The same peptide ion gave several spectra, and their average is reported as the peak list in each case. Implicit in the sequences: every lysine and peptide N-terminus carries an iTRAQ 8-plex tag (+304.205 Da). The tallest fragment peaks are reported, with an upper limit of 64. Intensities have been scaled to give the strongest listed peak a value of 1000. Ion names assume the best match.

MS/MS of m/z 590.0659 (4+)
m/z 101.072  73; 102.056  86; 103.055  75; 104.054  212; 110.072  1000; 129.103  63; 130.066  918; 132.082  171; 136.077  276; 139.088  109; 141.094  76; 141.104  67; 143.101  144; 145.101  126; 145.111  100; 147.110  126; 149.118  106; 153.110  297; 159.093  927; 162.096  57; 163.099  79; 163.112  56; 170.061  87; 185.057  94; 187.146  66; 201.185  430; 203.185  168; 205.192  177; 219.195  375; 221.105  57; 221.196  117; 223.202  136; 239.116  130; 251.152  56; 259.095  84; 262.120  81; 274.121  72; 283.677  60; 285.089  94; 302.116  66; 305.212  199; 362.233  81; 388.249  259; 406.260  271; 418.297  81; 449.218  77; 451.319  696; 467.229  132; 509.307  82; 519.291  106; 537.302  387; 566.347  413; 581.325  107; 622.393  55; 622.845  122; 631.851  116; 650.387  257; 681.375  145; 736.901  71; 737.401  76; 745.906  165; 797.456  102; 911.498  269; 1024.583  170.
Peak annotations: y(1) +K 451.319, y(2) +D 566.347, y(2)(2+) 283.677, y(3) +D 681.375, b(1) +T 406.260, b(2) +M 537.302, b(3) +L 650.387, b(4) +F 797.456, b(5) +N 911.498, b(6) +I 1024.583, b(7)(2+) +H 581.325, b(8)(2+) +T 631.851, b(10)(2+) +LD 745.906, b(2)-H2O 519.291, b(8)-H2O(2+) 622.845, b(10)-H2O(2+) 736.901, a(2) 509.307, a(3) 622.393, internal HT-H2O 221.105, internal HT 239.116, internal IH 251.152, internal FN 262.120, internal DW-CO 274.121, internal DW 302.116, internal HTLD 467.229, imm M 104.054, imm H 110.072, imm W 159.093, intact tag 305.212, b(10)-H2O(2+)+i 737.401
What it could be:
1. TMLFNIHTLDWDDK (very high, 99%)
Modifications: only the fixed ones
Elemental formula: C93[13C]14H165N25[15N]2O30S
Calculated mass: 2356.2347 Da
Share of listed intensity explained: 55%
From protein: Glycerol kinase (glpK, P0A6F3)
Position in protein: 190-203

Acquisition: Material from Escherichia coli was analysed. The fragmentation method was HCD.